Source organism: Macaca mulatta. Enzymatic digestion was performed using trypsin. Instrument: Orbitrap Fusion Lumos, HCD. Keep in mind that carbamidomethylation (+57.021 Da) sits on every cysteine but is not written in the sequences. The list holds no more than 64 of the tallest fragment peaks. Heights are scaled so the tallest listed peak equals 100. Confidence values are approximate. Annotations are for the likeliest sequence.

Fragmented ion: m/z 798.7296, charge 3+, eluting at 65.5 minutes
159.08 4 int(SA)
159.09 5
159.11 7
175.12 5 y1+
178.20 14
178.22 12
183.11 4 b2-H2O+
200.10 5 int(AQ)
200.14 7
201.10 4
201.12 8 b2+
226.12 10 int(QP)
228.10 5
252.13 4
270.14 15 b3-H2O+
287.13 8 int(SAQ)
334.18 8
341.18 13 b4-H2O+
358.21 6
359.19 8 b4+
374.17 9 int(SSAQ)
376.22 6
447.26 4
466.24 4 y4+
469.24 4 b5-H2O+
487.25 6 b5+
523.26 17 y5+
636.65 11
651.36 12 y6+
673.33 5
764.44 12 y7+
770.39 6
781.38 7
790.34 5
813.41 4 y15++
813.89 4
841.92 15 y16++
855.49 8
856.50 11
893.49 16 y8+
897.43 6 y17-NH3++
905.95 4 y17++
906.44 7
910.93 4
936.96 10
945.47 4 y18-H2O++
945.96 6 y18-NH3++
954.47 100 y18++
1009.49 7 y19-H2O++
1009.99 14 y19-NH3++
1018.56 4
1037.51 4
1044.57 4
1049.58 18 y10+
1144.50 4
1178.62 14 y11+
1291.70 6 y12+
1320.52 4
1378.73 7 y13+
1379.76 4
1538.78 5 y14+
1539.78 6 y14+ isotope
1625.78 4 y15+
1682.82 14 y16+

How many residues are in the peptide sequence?
23 residues.

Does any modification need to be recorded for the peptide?
No reportable modification.

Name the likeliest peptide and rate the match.
LSSAQPQGSCSLEGVEIKGGSFR
Estimated confidence: 99%

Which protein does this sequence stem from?
Complement C2 (C2, F6YJW2), residues 530 to 552; the same sequence is also encoded elsewhere (other genes: 1).

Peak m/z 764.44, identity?
The peak at m/z 764.44 is assigned to y7+, which represents the last 7 residues (IKGGSFR), charge 1+.

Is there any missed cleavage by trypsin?
1 (after K18).

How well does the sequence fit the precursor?
Theoretical m/z = 798.7288, thus error = +1.0 ppm.